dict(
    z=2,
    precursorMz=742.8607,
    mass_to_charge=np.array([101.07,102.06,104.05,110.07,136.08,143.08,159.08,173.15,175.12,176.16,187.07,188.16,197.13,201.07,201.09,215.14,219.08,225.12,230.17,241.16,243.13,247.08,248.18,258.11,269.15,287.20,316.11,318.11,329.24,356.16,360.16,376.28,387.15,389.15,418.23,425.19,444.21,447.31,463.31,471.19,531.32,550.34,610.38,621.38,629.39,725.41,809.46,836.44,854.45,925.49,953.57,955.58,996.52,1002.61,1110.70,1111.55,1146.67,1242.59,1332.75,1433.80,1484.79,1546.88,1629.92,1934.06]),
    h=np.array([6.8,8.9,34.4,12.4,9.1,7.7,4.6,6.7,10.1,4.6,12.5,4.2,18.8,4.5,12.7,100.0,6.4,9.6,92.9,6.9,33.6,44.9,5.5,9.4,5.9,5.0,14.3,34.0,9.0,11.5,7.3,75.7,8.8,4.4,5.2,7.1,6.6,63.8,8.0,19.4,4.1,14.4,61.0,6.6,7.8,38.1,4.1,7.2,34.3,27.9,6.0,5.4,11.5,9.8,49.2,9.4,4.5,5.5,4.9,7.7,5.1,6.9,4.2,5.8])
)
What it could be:
  EIMDAAEDYAK[TMT6plex]	confident
PTMs: a TMT 6/10/11-plex tag on K11
Calculated monoisotopic mass: 1483.7068 Da
Mass error: +0.1 ppm
Explained intensity: 75%
Backbone bonds with an ion: 9 of 10
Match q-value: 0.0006
Source protein: Aspartate--tRNA ligase, cytoplasmic (DARS1, P14868)
Protein positions: 16-26
Order taken from the database: E1-I2
What each peak is:
102.06	a1+
104.05	immonium M
136.08	immonium Y
143.08	internal AA
159.08	internal DA-CO
187.07	internal DA
201.09	internal AE
215.14	a2+
219.08	internal MD-CO
225.12	b2-H2O+
230.17	whole tag
243.13	b2+
247.08	internal MD
258.11	internal DAA
316.11	internal AED
318.11	internal MDA
356.16	b3-H2O+
360.16	internal IMD
376.28	y1+
387.15	internal DAAE
389.15	internal MDAA
447.31	y2+
471.19	b4-H2O+
610.38	y3+
725.41	y4+
836.44	y5-H2O+
854.45	y5+
925.49	y6+
996.52	y7+
1111.55	y8+
1242.59	y9+

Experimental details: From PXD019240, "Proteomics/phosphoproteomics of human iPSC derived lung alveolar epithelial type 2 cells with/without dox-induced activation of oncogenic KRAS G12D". The sample analysed here came from Homo sapiens. Conditions of this sample: strain: iPSC line with NKX2-1 GFP and SFTPC tdTomato reporters; material: iPSC-derived alveolar epithelial type 2 cells; genotype: doxycycline-inducible KRAS G12D in AAVS1; extract: whole proteome; tmt mix: doxycycline vs vehicle. Digestion of the proteins employed trypsin. Recorded on Q Exactive HF-X. Fragment peaks have been charge-reduced to 1+ wherever their charge could be determined.